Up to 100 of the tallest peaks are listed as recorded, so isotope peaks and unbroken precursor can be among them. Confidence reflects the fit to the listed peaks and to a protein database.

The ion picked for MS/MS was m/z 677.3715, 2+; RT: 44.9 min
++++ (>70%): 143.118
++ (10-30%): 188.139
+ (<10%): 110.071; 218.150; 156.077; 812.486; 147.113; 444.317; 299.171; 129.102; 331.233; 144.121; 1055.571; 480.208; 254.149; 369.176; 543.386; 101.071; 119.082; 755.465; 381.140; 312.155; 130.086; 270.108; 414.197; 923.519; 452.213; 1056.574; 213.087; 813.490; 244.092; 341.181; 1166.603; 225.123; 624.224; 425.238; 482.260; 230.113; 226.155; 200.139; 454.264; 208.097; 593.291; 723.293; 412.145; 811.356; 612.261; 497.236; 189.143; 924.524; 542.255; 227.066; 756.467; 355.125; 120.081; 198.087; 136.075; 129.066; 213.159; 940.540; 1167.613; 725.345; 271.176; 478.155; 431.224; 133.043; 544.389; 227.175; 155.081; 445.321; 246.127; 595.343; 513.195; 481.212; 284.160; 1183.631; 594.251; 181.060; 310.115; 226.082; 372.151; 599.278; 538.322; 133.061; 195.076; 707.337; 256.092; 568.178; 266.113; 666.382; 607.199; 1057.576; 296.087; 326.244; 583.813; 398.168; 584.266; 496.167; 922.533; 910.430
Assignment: [Carbamidomethyl]-LQDQGPDVLLAK
Match probability: 90%
Mods: carbamidomethylation on the N-terminus | Molecular formula: C59H100N16O20 | Theoretical neutral mass: 1352.7300 Da | Share of listed intensity explained: 66% | Cleavages seen: 10 of 11 | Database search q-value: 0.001 | Organism: Mus musculus | Residues the ladder does not order: P6-D7
Ions assigned:
101.071: imm Q
129.102: y1-H2O
130.086: y1-NH3
143.118: a1
144.121: a1 13C
147.113: y1
155.081: int. GP
200.139: y2-H2O
213.087: int. PD
213.159: int. VL
218.150: y2
227.175: int. LL
244.092: int. QD
270.108: int. GPD
271.176: a2
299.171: b2
312.155: int. PDV
326.244: int. VLL
331.233: y3
369.176: int. GPDV
372.151: int. QDQ
398.168: int. DQGP
414.197: b3
425.238: int. PDVL
444.317: y4
445.321: y4 13C
538.322: int. PDVLL
542.255: b4
543.386: y5
544.389: y5 13C
599.278: b5
755.465: y7
756.467: y7 13C
811.356: b7
812.486: y8
813.490: y8 13C
910.430: b8
922.533: y9-H2O
923.519: y9-NH3
924.524: y9-NH3 13C
940.540: y9
1055.571: y10
1056.574: y10 13C
1057.576: y10 13C2
1166.603: y11-NH3
1167.613: y11-NH3 13C
1183.631: y11

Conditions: Species: Mus musculus. Sample details: strain: CD1; material: plasma; extract: heparin-bound fraction; health: normal pancreas. Proteins were digested with trypsin. MS used: Q Exactive.